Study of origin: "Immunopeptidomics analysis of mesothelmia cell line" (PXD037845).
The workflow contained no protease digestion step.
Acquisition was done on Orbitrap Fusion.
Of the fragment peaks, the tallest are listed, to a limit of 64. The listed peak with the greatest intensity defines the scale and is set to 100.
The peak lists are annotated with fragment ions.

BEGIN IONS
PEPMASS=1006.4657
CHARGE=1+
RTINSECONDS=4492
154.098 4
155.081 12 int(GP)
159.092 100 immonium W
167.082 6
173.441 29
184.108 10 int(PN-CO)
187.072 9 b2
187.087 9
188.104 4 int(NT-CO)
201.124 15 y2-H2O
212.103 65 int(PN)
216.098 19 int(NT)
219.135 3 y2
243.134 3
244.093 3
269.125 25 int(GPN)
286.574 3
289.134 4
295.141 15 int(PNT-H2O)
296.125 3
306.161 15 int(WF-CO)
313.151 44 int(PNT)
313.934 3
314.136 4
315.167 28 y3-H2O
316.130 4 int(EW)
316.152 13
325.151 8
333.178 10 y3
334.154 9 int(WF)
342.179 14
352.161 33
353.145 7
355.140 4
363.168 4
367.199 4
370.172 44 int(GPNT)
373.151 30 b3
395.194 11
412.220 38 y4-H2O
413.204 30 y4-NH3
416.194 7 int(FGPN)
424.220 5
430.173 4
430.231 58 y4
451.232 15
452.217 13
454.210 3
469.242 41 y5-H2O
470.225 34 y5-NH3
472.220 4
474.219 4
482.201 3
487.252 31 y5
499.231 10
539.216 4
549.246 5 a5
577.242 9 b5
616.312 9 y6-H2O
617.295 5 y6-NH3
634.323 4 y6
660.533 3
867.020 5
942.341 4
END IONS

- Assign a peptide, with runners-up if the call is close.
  {"GEWFGPNTV": "99%"}

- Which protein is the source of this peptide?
  Cysteine protease ATG4A (ATG4A, Q8WYN0), residues 143 to 151.

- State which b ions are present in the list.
  b2, b3 and b5.

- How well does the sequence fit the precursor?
  The error is +2.8 ppm relative to the theoretical m/z of 1006.4629.

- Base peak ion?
  That peak, m/z 159.092, is immonium W: the immonium ion of tryptophan.